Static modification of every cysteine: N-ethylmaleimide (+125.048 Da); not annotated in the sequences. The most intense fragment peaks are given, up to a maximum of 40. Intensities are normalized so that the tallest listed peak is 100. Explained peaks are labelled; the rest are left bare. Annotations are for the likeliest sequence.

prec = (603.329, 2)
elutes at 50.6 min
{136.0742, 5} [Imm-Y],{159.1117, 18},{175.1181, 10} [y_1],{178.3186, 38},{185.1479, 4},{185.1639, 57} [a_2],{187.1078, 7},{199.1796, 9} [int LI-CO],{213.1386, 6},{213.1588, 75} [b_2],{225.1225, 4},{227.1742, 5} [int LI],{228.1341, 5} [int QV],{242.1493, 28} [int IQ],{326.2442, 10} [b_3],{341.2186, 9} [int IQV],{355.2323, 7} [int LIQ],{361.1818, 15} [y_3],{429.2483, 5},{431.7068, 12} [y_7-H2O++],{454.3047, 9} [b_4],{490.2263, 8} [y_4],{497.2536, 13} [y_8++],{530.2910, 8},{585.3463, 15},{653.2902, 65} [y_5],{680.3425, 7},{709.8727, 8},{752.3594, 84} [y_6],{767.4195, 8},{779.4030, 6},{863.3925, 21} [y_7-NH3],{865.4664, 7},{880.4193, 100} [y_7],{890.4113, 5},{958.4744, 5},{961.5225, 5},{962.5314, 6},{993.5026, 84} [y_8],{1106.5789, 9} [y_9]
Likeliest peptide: VLIQVYEGER (0.99)
Share of listed intensity explained: 80%; Bond coverage: 8 of 9; Stretches of unproven order: G8-E9

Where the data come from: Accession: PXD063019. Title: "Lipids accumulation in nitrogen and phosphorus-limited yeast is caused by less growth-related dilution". Organisms in this study: Yarrowia lipolytica and Rhodotorula toruloides. Conditions of this sample: strain: IFO0880; material: cells; method: label-free data-dependent acquisition, Orbitrap Fusion Lumos. Proteolytic enzyme: trypsin. Fragmentation = HCD.